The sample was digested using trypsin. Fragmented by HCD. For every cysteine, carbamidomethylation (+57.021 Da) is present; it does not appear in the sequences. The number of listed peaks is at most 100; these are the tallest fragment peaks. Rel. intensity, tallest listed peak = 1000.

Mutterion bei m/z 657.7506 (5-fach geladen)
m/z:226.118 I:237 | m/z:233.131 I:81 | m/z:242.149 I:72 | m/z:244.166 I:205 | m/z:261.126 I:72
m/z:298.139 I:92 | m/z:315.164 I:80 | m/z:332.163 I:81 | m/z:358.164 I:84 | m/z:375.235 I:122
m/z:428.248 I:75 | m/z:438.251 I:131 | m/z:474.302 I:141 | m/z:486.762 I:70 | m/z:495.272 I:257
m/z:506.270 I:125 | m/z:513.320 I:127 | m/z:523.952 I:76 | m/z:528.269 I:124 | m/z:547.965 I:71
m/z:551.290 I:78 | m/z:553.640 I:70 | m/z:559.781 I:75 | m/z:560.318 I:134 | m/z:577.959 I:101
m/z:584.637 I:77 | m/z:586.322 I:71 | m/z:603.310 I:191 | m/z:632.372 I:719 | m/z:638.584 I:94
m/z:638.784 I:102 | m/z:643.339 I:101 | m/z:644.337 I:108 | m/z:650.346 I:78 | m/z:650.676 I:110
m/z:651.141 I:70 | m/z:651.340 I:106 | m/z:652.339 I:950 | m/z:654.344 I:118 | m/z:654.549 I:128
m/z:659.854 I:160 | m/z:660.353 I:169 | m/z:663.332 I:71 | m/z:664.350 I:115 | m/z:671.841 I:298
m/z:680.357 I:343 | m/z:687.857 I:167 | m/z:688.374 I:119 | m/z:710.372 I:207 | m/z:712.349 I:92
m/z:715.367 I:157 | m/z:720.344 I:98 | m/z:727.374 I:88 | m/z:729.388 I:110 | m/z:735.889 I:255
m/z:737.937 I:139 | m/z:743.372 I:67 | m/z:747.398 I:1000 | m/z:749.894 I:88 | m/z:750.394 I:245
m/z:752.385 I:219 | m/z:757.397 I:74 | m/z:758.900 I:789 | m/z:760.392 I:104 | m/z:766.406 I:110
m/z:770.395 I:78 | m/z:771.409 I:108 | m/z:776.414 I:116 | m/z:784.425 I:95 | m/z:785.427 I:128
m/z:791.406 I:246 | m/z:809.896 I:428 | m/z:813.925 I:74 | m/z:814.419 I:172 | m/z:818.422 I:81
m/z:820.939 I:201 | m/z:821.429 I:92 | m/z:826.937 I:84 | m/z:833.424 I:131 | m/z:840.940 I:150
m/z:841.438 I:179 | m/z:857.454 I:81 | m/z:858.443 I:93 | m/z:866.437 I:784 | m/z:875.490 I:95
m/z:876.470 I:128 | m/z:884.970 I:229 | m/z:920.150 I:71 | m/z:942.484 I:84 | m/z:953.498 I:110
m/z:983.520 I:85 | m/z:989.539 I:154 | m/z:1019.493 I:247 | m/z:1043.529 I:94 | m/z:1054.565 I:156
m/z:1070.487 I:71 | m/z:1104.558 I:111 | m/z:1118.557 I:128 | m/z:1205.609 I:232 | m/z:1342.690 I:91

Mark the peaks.
m/z 375.24: y3
m/z 474.30: y4
m/z 632.37: y6
m/z 747.40: y7
m/z 875.49: y8
m/z 438.25: y8^2+
m/z 989.54: y9
m/z 495.27: y9^2+
m/z 1104.56: y10
m/z 1205.61: y11
m/z 603.31: y11^2+
m/z 659.85: y12^2+
m/z 710.37: y13^2+
m/z 758.90: y14^2+
m/z 506.27: y14^3+
m/z 858.44: y16^2+
m/z 857.45: y24^3+
m/z 315.16: b3
m/z 428.25: b4
m/z 586.32: b6
m/z 715.37: b7
m/z 814.42: b8
m/z 551.29: b10^2+
m/z 643.34: b12^2+
m/z 1342.69: b13
m/z 671.84: b13^2+
m/z 735.89: b14^2+
m/z 785.43: b15^2+
m/z 523.95: b15^3+
m/z 820.94: b16^2+
m/z 884.97: b17^2+
m/z 729.39: y7-H2O
m/z 486.76: y9-NH3^2+
m/z 651.34: y12-NH3^2+
m/z 749.89: y14-H2O^2+
m/z 750.39: y14-NH3^2+
m/z 813.93: y15-H2O^2+
m/z 298.14: b3-NH3
m/z 953.50: b9-NH3
m/z 663.33: b13-NH3^2+
m/z 727.37: b14-NH3^2+
m/z 776.41: b15-H2O^2+
m/z 876.47: b17-NH3^2+
m/z 654.34: precursor-NH3^5+
m/z 226.12: int QP
m/z 528.27: int PTITD
m/z 654.55: precursor-NH3^5+ M+1
m/z 660.35: y12^2+ M+1

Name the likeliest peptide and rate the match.
  KGEITGEVRMPSGKVAQPTITDNKDGTVTVR (high, 99%)

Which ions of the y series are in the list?
y3, y4, y6, y7, y8, y9, y10, y11, y12, y13, y14, y16 and y24.

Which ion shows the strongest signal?
m/z 747.398 corresponds to y7, i.e. the last 7 residues (DGTVTVR), charge 1+.

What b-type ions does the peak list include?
b3, b4, b6, b7, b8, b10, b12, b13, b14, b15, b16 and b17.

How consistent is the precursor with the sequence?
The mass error is -0.9 ppm, as the calculated m/z is 657.7512.